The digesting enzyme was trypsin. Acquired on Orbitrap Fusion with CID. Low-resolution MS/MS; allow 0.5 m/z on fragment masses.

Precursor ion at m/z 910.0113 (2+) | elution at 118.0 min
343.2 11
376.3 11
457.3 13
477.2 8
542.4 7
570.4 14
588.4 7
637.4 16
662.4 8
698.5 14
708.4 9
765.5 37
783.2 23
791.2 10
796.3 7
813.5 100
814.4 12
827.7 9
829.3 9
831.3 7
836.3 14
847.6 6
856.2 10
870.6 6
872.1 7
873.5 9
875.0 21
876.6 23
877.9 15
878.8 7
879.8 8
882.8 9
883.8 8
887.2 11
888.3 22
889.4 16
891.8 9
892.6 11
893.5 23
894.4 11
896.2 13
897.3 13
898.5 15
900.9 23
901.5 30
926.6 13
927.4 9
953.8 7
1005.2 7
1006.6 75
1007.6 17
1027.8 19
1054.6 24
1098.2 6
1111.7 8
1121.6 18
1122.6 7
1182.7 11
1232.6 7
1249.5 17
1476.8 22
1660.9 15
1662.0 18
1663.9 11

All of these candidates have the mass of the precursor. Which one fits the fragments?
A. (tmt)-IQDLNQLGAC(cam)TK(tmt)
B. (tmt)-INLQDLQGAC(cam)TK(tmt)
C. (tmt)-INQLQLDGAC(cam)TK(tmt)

B
The b and y ion matches total 13 for A, 19 for B and 13 for C.

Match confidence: confident, 99%
Peak assignments:
mz,ion
343.2,b1
376.3,y1
457.3,b2
477.2,y2
542.4,a3
570.4,b3
637.4,y3
698.5,b4
708.4,y4
765.5,y5
813.5,b5
814.4,b5 isotope
876.6,y6-NH3
893.5,y6
894.4,y6 isotope
900.9,parent-H2O^2+
926.6,b6
927.4,b6 isotope
1006.6,y7
1007.6,y7 isotope
1054.6,b7
1111.7,b8
1121.6,y8
1122.6,y8 isotope
1182.7,b9
1232.6,y9-NH3
1249.5,y9
1476.8,y11